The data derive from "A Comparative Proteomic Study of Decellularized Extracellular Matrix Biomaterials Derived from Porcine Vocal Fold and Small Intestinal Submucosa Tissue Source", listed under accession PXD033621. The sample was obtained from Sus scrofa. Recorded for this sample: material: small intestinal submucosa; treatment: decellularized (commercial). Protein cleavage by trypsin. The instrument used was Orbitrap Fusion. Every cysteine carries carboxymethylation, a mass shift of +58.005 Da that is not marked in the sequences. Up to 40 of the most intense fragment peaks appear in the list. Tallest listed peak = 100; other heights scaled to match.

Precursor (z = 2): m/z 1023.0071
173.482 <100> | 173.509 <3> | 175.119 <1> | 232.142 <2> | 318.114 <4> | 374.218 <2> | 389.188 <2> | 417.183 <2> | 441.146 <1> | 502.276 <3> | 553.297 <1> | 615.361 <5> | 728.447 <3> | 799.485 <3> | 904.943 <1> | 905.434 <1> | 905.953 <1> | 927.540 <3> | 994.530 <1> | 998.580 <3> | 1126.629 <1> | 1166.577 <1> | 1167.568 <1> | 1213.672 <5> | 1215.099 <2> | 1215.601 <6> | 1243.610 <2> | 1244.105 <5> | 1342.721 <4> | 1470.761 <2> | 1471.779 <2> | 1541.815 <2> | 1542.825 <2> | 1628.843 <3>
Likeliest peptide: GP[+15.9949]M[+15.9949]VSAQESQAQAILQQAR
Chance of being right: 75%
Measured neutral mass: 2044.000 Da
Peaks accounted for:
173.482 <100> <?> | 173.509 <3> <?> | 175.119 <1> <y1> | 232.142 <2> <?> | 318.114 <4> <b3> | 374.218 <2> <y3> | 389.188 <2> <a4> | 417.183 <2> <b4> | 441.146 <1> <?> | 502.276 <3> <y4> | 553.297 <1> <?> | 615.361 <5> <y5> | 728.447 <3> <y6> | 799.485 <3> <y7> | 904.943 <1> <?> | 905.434 <1> <?> | 905.953 <1> <?> | 927.540 <3> <y8> | 994.530 <1> <?> | 998.580 <3> <y9> | 1126.629 <1> <y10> | 1166.577 <1> <?> | 1167.568 <1> <?> | 1213.672 <5> <y11> | 1215.099 <2> <?> | 1215.601 <6> <?> | 1243.610 <2> <?> | 1244.105 <5> <?> | 1342.721 <4> <y12> | 1470.761 <2> <y13> | 1471.779 <2> <?> | 1541.815 <2> <y14> | 1542.825 <2> <y14 13C> | 1628.843 <3> <y15>